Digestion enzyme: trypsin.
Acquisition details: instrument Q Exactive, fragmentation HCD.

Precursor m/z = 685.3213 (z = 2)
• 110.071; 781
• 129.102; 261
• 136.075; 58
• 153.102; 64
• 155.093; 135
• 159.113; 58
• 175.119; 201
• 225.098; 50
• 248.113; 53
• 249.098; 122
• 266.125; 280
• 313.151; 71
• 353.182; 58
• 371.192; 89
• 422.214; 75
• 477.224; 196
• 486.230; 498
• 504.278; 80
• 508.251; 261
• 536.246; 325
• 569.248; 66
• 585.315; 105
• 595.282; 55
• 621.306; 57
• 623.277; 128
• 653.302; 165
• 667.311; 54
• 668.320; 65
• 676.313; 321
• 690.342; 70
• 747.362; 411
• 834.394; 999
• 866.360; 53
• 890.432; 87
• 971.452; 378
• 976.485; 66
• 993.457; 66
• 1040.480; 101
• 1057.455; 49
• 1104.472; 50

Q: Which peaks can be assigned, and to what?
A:
- y1, 175.119
- y4, 504.278
- y6, 690.342
- y7, 747.362
- y8, 834.394
- y9, 971.452
- y9++, 486.230
- b5, 536.246
- b6, 623.277
- b9, 866.360
- y9-H2O++, 477.224
- a5, 508.251
- a6, 595.282
- precursor-H2O++, 676.313
- internal HS, 225.098
- Imm-H, 110.071

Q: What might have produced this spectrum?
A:
1. [Gln->pyro-Glu]-QSSIHSGGETVER [99%]

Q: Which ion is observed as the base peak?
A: The m/z 834.394 peak is y8, meaning the last 8 residues (SGGETVER), charge 1+.